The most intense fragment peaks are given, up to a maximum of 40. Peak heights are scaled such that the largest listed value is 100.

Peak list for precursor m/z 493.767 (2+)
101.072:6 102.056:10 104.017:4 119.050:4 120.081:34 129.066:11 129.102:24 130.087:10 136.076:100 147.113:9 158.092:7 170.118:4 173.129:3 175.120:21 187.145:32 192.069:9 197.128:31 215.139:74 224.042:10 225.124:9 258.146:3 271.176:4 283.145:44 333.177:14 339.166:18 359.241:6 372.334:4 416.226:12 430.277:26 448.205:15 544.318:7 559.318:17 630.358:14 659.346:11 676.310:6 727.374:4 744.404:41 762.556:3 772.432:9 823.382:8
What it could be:
#1 EINAEAALR (high, 99%)
Modified residues: none
Chemical formula: C41H71N13O15
Monoisotopic mass: 985.5193 Da
Share of listed intensity explained: 37%
Cleavages seen: 6 of 8
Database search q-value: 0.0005
Taxon: Bacillus subtilis
Order taken from the database: E1-I2, A7-L8
Annotated peaks:
- 175.120: y1 +R
- 359.241: y3 +AL
- 430.277: y4 +A
- 559.318: y5 +E
- 630.358: y6 +A
- 744.404: y7 +N
- 158.092: y1-NH3
- 271.176: y2-NH3
- 727.374: y7-NH3
- 225.124: b2-H2O
- 339.166: b3-H2O
- 102.056: a1
- 215.139: a2

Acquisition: Source organism: Bacillus subtilis subsp. subtilis str. 168. Recorded for this sample: strain: 168. Enzyme used for proteolysis: trypsin. Instrument | Q Exactive.